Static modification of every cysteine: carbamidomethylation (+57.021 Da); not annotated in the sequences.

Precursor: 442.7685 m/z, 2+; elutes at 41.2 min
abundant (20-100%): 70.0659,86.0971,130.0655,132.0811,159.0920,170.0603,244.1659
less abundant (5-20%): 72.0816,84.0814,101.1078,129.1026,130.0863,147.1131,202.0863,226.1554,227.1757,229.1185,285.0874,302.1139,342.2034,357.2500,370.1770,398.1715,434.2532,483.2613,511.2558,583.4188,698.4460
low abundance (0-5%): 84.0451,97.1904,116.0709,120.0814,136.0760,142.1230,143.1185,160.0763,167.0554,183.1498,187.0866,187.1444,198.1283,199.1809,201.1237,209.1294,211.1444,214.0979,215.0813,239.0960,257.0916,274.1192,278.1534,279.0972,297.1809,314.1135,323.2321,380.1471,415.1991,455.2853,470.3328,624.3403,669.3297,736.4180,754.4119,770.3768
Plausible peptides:
* WDLILPK - 0.99
Calculated monoisotopic mass: 883.5167 Da
Source protein: Apolipophorins (Q9U943)
Position in protein: 1773-1779
Order taken from the database: none
Annotated peaks:
* 244.17 = y2
* 159.09 = imm. W
* 86.10 = imm. L/I
* 70.07 = imm. P
* 342.20 = internal DLI
* 129.10 = y1-H2O
* 147.11 = y1
* 226.16 = y2-H2O
* 357.25 = y3
* 84.08 = imm. K-NH3
* 229.12 = internal DL
* 698.45 = y6
* 434.25 = parent-NH3^2+
* 302.11 = b2
* 583.42 = y5
* 101.11 = imm. K
* 227.18 = internal LI
* 130.09 = y1-NH3
* 415.20 = b3
* 470.33 = y4
* 199.18 = internal LI-CO
* 211.14 = internal LP
* 201.12 = internal DL-CO
* 183.15 = internal LP-CO
* 455.29 = internal DLIL
* 274.12 = a2

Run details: Sample details: material: dried whole insect powder. The proteins had been digested by trypsin. Note that the instrument was Q Exactive HF.